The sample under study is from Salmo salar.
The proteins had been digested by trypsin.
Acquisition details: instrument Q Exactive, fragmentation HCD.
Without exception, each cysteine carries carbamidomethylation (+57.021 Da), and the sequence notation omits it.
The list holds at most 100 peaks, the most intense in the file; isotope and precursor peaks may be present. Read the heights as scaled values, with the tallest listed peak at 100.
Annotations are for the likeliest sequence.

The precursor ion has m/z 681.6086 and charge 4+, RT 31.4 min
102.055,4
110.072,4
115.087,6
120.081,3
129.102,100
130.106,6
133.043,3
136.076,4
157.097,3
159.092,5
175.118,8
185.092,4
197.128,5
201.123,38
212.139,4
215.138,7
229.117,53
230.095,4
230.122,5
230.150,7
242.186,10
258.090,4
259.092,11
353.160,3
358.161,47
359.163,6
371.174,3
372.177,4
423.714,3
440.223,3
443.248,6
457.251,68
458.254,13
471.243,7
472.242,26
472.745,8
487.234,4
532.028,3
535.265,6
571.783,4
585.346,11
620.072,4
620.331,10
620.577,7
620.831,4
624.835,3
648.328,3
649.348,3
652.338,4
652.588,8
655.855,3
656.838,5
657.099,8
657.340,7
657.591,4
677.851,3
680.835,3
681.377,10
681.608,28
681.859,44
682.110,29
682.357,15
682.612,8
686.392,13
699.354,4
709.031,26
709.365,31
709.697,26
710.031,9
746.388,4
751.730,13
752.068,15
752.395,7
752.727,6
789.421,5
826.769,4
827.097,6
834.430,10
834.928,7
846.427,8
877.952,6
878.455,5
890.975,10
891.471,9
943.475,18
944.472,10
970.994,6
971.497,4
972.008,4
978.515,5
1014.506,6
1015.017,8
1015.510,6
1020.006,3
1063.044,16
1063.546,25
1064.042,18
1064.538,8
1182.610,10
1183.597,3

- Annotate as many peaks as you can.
  y1 +R = 175.12, y4 +PAN = 457.25, y5 +K = 585.35, y6 +T = 686.39, y7 +C = 846.43, y7(2+) = 423.71, y8 +P = 943.48, y8(2+) = 472.24, y15(2+) = 877.95, y16(2+) +W = 970.99, y17(2+) +S = 1014.51, y18(2+) +P = 1063.04, y18(3+) = 709.03, y19(3+) +K = 751.73, y20(3+) +I = 789.42, y22(4+) +EE = 656.84, b2 +VE = 229.12, b3 +E = 358.16, b4 +I = 471.24, b11(2+) = 649.35, b14(2+) +PIC = 834.43, b15(2+) +L = 890.98, b20(2+) = 1182.61, y4-NH3 = 440.22, a2 = 201.12, a4 = 443.25, p(4+) = 681.61, internal PS-CO = 157.10, internal PS = 185.09, internal TK-H2O = 212.14, internal PC-CO = 230.10, internal TK = 230.15, internal IK = 242.19, internal PC = 258.09, internal EE = 259.09, internal PIC = 371.17, internal EEI = 372.18, internal PCTK = 487.23, internal PSWTAR = 699.35, Imm-E = 102.06, Imm-C(cam) = 133.04, Imm-W = 159.09, b2+i = 230.12, b3+i = 359.16, y4+i = 458.25, y8(2+)+i = 472.75, p(4+)+i = 681.86, p(4+)+2i = 682.11, p(4+)+3i = 682.36, y18(3+)+i = 709.37, y18(3+)+2i = 709.70, y18(3+)+3i = 710.03, y19(3+)+i = 752.07, b14(2+)+i = 834.93, y15(2+)+i = 878.46, b15(2+)+i = 891.47, y8+i = 944.47, y16(2+)+i = 971.50, y18(2+)+i = 1063.55, y18(2+)+2i = 1064.04, y18(2+)+3i = 1064.54

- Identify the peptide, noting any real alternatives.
  VEEIKPSWTARPICLPCTKPANR [secure, 99%]